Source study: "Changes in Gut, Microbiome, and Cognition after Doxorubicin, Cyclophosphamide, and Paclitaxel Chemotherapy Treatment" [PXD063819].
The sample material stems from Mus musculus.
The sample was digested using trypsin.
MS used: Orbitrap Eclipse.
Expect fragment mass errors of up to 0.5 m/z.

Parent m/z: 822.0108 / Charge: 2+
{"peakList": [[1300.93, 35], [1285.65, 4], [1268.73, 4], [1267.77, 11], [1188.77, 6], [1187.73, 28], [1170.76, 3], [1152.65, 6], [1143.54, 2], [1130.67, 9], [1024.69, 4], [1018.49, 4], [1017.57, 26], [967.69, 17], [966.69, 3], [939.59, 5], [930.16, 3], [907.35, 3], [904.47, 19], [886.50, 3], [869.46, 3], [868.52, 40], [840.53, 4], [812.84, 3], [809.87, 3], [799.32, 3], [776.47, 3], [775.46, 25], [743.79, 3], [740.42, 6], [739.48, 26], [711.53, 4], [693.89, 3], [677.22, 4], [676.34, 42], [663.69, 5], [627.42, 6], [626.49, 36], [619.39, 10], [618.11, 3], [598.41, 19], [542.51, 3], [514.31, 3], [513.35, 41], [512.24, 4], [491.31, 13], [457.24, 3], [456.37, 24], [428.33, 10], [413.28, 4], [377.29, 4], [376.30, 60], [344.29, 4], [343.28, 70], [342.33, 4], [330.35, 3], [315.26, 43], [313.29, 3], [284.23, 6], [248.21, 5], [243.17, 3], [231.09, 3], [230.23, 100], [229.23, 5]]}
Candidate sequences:
* (+229.16)-IIGILEVGQDK(+229.16)	very high, 99%
Chemical formula: C69[13C]8H133N15[15N]2O21
Monoisotopic mass: 1642.0071 Da
Precursor mass error: -0.0 ppm
Share of listed intensity explained: 78%
Bonds covered: 10 of 10
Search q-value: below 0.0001
From protein: Collagen alpha-4(VI) chain (Col6a4, A2AX52)
Residues: 456-466
Organism: Mus musculus
Residues the ladder does not order: none
Annotation: a1 315.26 | b1 343.28 | y1 376.30 | y1 isotope 377.29 | a2 428.33 | b2 456.37 | b2 isotope 457.24 | y2 491.31 | b3 513.35 | b3 isotope 514.31 | a4 598.41 | y3 619.39 | b4 626.49 | b4 isotope 627.42 | y4 676.34 | y4 isotope 677.22 | a5 711.53 | b5 739.48 | b5 isotope 740.42 | y5 775.46 | y5 isotope 776.47 | b6 868.52 | b6 isotope 869.46 | y6-H2O 886.50 | y6 904.47 | b7 967.69 | y7 1017.57 | y7 isotope 1018.49 | b8 1024.69 | y8 1130.67 | b9 1152.65 | y9-NH3 1170.76 | y9 1187.73 | y9 isotope 1188.77 | b10 1267.77 | b10 isotope 1268.73 | y10 1300.93